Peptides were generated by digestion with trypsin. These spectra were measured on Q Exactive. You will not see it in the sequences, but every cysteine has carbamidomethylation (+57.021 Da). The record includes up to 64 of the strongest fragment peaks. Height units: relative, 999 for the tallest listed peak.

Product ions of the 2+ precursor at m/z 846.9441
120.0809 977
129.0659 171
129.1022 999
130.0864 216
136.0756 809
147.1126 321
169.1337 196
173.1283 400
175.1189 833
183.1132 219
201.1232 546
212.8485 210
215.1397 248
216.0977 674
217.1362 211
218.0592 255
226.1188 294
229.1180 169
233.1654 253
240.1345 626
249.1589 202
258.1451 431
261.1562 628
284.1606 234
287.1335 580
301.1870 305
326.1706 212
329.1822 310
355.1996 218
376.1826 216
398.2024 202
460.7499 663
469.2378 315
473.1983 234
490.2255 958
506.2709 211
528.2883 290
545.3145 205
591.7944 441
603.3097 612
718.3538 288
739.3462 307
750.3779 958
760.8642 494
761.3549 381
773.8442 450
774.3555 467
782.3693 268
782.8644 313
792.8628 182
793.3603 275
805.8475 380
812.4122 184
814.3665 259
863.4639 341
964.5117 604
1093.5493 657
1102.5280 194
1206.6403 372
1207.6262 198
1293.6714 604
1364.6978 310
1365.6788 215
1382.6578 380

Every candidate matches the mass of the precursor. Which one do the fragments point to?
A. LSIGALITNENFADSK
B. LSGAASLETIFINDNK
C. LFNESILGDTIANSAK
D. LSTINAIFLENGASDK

LSGAASLETIFINDNK, option B.

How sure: 99%
Peak labels: 120.0809 -> F immonium | 129.0659 -> int. GA | 129.1022 -> y1-18 | 130.0864 -> y1-17 | 147.1126 -> y1 | 173.1283 -> a2 | 183.1132 -> b2-18 | 201.1232 -> b2 | 215.1397 -> int. TI | 216.0977 -> int. SGA | 240.1345 -> b3-18 | 258.1451 -> b3 | 261.1562 -> y2 | 287.1335 -> int. SGAA | 301.1870 -> a4 | 329.1822 -> b4 | 376.1826 -> y3 | 469.2378 -> b6-18 | 473.1983 -> y4-17 | 490.2255 -> y4 | 603.3097 -> y5 | 750.3779 -> y6 | 812.4122 -> b9-18 | 863.4639 -> y7 | 964.5117 -> y8 | 1093.5493 -> y9 | 1206.6403 -> y10 | 1293.6714 -> y11 | 1364.6978 -> y12